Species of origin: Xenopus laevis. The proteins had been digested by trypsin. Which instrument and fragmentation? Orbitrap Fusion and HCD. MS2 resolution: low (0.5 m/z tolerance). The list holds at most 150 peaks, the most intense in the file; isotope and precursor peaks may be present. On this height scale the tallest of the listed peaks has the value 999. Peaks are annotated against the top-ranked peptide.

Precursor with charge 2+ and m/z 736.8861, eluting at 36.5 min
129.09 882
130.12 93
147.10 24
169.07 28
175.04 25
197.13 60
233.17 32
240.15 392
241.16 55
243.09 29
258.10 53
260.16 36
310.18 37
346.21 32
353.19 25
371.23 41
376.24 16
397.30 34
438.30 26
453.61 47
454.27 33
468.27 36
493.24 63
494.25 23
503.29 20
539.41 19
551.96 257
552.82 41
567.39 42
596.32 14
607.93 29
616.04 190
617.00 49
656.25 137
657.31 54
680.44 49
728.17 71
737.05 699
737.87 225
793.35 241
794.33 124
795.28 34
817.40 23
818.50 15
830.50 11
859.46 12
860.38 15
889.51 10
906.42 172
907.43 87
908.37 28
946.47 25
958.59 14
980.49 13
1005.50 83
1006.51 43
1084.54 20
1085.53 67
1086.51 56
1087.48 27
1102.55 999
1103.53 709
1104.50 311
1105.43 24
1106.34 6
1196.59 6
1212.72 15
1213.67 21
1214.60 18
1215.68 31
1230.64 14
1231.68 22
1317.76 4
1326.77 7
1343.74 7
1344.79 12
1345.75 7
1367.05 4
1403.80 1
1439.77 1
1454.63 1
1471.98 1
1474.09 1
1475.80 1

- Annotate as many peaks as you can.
  y1 175.04
y3 346.21
y4 493.24
y5 656.25
y6 793.35
y6++ 397.30
y7 906.42
y8 1005.50
y8++ 503.29
y9 1102.55
y9++ 551.96
y10++ 616.04
b2 243.09
b3 371.23
b4 468.27
b5 567.39
b7 817.40
b8 980.49
y9-NH3 1085.53
b3-H2O 353.19
y4 isotope 494.25
y5 isotope 657.31
y6 isotope 794.33
b7 isotope 818.50
y7 isotope 907.43
y8 isotope 1006.51
y9-NH3 isotope 1086.51
y9 isotope 1103.53

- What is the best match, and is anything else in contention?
  [Acetyl]-AEKPVLHYFNGR
Confidence: 99%

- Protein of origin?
  glutathione transferase (gsta1.S, A0A8J1KTM5), residues 32 to 43; it is shared, with other genes numbering 4.

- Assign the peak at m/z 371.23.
  At m/z 371.23: b3, corresponding to the first 3 residues (AEK), charge 1+.

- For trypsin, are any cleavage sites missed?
  No site was missed.